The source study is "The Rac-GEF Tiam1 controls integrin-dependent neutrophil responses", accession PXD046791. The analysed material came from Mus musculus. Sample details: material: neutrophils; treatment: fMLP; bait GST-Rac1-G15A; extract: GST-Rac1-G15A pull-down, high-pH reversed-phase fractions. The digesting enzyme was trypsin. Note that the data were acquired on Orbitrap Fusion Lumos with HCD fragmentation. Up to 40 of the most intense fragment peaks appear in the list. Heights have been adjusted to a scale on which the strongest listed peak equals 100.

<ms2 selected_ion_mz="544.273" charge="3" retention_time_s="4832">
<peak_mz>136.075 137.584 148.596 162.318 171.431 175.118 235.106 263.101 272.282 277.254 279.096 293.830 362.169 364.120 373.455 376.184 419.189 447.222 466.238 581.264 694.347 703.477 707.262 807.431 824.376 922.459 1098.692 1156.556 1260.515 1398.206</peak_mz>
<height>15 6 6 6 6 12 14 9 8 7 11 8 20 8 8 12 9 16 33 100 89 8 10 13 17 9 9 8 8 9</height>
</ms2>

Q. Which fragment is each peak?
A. {"175.118": "y1 +R", "466.238": "y3 +QY", "581.264": "y4 +D", "694.347": "y5 +L", "807.431": "y6 +I", "922.459": "y7 +D", "1156.556": "y9 +AY", "362.169": "b3 +VDF", "824.376": "b7", "235.106": "AY internal", "263.101": "DF internal", "279.096": "YD internal", "376.184": "DFL internal", "447.222": "DFLA internal", "136.075": "immonium Y"}

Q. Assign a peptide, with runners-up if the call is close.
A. VDFLAYDILDQYR
Assignment confidence: 0.99

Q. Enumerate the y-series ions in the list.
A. y1, y3, y4, y5, y6, y7 and y9.

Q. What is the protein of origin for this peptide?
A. Glutathione S-transferase Mu 3 (Gstm3, P19639), residues 156 to 168; number of other genes with the same peptide: 1.

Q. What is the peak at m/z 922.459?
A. The ion at m/z 922.459 is y7, corresponding to the last 7 residues (DILDQYR), charge 1+.